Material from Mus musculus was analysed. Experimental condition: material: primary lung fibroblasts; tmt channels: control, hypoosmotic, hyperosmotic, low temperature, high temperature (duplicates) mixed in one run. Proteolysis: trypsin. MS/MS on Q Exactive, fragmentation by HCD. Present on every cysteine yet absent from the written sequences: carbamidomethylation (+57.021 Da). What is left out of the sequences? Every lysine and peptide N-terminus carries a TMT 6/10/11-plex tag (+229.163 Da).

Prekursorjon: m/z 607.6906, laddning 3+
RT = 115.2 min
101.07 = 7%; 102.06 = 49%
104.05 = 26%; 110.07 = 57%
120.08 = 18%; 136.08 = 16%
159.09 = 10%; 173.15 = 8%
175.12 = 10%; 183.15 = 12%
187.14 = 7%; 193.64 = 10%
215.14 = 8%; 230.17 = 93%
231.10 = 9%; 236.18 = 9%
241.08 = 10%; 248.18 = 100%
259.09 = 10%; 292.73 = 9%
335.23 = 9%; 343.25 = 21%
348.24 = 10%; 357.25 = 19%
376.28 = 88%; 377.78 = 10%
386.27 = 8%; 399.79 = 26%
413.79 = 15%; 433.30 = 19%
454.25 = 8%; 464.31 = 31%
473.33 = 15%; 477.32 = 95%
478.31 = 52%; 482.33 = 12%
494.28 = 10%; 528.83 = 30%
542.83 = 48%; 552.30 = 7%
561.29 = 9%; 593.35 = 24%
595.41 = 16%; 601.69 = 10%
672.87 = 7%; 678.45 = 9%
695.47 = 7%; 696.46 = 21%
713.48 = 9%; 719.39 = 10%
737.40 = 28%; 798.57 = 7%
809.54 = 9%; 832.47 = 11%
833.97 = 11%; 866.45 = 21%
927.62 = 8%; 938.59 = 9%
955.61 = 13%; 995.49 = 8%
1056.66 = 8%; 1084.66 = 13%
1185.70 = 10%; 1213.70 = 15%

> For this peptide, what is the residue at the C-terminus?
It is lysine (K).

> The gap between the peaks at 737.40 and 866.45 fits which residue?
The observed gap, 129.05, agrees with the residue mass of glutamate (E), 129.04.

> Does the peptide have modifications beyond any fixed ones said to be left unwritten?
None to report.

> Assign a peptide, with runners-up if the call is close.
RLITLEEEMTK
Probability: 0.99

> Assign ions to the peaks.
376.28,y1
477.32,y2
737.40,y4
866.45,y5
995.49,y6
386.27,b1
193.64,b1²⁺
713.48,b4
357.25,b4²⁺
413.79,b5²⁺
955.61,b6
478.31,b6²⁺
1084.66,b7
542.83,b7²⁺
1213.70,b8
672.87,b9²⁺
719.39,y4-H2O
482.33,b2-NH3
595.41,b3-NH3
695.47,b4-H2O
696.46,b4-NH3
348.24,b4-H2O²⁺
809.54,b5-NH3
938.59,b6-NH3
927.62,a6
1056.66,a7
1185.70,a8
601.69,precursor-H2O³⁺
187.14,internal IT-CO
215.14,internal IT
231.10,internal EE-CO
241.08,internal EE-H2O
259.09,internal EE
102.06,imm. E
104.05,imm. M
230.17,whole tag